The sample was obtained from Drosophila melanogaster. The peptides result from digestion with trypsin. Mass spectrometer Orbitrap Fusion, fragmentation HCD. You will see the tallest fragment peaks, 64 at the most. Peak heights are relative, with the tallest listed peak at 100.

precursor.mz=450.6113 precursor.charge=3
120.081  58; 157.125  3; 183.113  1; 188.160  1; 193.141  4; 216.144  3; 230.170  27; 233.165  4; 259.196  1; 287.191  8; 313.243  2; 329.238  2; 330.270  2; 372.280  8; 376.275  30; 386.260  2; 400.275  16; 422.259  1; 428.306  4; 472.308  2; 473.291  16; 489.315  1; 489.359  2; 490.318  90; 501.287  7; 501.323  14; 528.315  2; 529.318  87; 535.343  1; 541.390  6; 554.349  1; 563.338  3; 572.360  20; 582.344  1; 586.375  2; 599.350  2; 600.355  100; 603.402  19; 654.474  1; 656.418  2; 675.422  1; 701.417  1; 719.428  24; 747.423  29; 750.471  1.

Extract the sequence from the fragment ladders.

Precursor m/z 450.6113 at 3+ works out to 1348.812 Da neutral mass.

y ladder, starting at 19.018 for water plus a proton, read from the C-terminus:
y1 376.275: +357.257 = K(+229.16)
y2 490.318: +114.043 = N
y3 603.402: +113.084 = L/I
y4 750.471: +147.069 = F
MH+ - last y ion: 599.35 = an unresolved gap

Starting from a proton (1.007), the b series reads from the N-terminus:
b1 287.191: +286.184 = G with the terminal +229.16
b2 400.275: +113.084 = L/I
b3 529.318: +129.043 = E
b4 600.355: +71.037 = A
b5 747.423: +147.068 = F
(MH+ - H2O) less the final b ion: 584.39 = an unresolved gap

The spectrum matches [TMT6plex]-GLEAFINK[TMT6plex], whose calculated mass is 1348.812 Da. The masses do not tell L from I, so that choice is not read from the ladders.

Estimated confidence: 99%
Fragment ions:
- 120.081: Imm-F
- 230.170: tag ion
- 259.196: a1
- 287.191: b1
- 372.280: a2
- 376.275: y1
- 400.275: b2
- 472.308: y2-H2O
- 473.291: y2-NH3
- 490.318: y2
- 501.323: a3
- 529.318: b3
- 572.360: a4
- 582.344: b4-H2O
- 586.375: y3-NH3
- 600.355: b4
- 603.402: y3
- 719.428: a5
- 747.423: b5
- 750.471: y4